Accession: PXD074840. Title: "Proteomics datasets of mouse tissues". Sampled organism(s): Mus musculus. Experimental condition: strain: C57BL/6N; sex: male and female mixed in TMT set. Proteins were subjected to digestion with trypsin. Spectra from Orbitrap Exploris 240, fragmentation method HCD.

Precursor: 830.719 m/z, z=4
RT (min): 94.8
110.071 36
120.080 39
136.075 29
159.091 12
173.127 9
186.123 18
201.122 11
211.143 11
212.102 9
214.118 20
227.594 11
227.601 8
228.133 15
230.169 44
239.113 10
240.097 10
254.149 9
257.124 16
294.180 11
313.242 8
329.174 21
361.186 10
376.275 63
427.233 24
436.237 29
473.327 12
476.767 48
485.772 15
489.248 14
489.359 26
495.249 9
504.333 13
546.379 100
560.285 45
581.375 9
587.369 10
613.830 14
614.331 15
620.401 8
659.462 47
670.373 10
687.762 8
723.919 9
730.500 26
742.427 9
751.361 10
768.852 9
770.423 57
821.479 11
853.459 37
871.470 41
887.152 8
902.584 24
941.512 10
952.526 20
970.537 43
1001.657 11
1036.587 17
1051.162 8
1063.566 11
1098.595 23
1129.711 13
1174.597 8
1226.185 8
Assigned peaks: 376.275: y1 +K[TMT6plex]; 489.359: y2 +L; 546.379: y3 +G; 659.462: y4 +L; 730.500: y5 +A; 902.584: y7 +AT; 1001.657: y8 +V; 1129.711: y10 +GA; 489.248: b3 +[TMT6plex]-SGD; 560.285: b4 +A; 770.423: b6 +PI; 871.470: b7 +T; 970.537: b8 +V; 1098.595: b9 +Q; 853.459: b7-H2O; 952.526: b8-H2O; 742.427: a6; 173.127: internal TV-CO; 201.122: internal TV; 211.143: internal PI; 228.133: internal VQ; 257.124: internal QQ; 136.075: imm Y; 230.169: tag ion
Best hit: [TMT6plex]-SGDAPITVQQLGTAYVSATTGAVATALGLK[TMT6plex]
Posterior probability: 90%
Modified residues: a TMT 6/10/11-plex tag on the N-terminus and a TMT 6/10/11-plex tag on K30; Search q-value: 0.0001; Measured neutral mass: 3318.847 Da; Order not shown by the fragments: S1-D3, P5-I6, Q10-T20, G21-A22, A24-T25